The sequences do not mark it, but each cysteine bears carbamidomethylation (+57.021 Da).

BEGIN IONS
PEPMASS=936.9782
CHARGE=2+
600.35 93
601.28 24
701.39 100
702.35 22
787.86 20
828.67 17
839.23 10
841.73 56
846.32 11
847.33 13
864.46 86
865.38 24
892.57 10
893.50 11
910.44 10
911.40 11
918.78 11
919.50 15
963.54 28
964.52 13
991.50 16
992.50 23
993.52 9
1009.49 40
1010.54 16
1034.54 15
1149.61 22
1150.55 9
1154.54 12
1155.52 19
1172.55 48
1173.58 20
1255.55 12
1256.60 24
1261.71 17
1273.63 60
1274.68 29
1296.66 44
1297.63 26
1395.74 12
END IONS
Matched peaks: y5 600.35; y6 +T 701.39; y7 +Y 864.46; y8 +V 963.54; y9 +A 1034.54; y10 +D 1149.61; y11 +F 1296.66; y12 +V 1395.74; b8 910.44; b9 +V 1009.49; b10 +Y 1172.55; b11 +T 1273.63; b8-NH3 893.50; b9-H2O 991.50; b9-NH3 992.50; b10-H2O 1154.54; b10-NH3 1155.52; b11-H2O 1255.55; b11-NH3 1256.60; y5 isotope 601.28; y6 isotope 702.35; y7 isotope 865.38; y8 isotope 964.52; b9-NH3 isotope 993.52; b9 isotope 1010.54; y10 isotope 1150.55; b10 isotope 1173.58; b11 isotope 1274.68; y11 isotope 1297.63
Top hit: NYSLVFDAVYTPINTR (confidence 99%)
Explained intensity: 82%; Bond coverage: 8 of 15; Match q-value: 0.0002; Protein match: shikimate dehydrogenase (NADP(+)) (KP509_02G050600, A0A8T2VDG0); Residues: 451-466; Species: Ceratopteris richardii; Order not fixed by the main ion series: N1-L4, P12-R16

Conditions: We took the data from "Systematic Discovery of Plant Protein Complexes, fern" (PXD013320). The sample analysed here came from Ceratopteris richardii. Sample conditions: run type: fraction series; material: frond extract; extract: native extract, size exclusion chromatography. For digestion, trypsin was used. Source instrument: Orbitrap Fusion. MS2 resolution: low (0.5 m/z tolerance).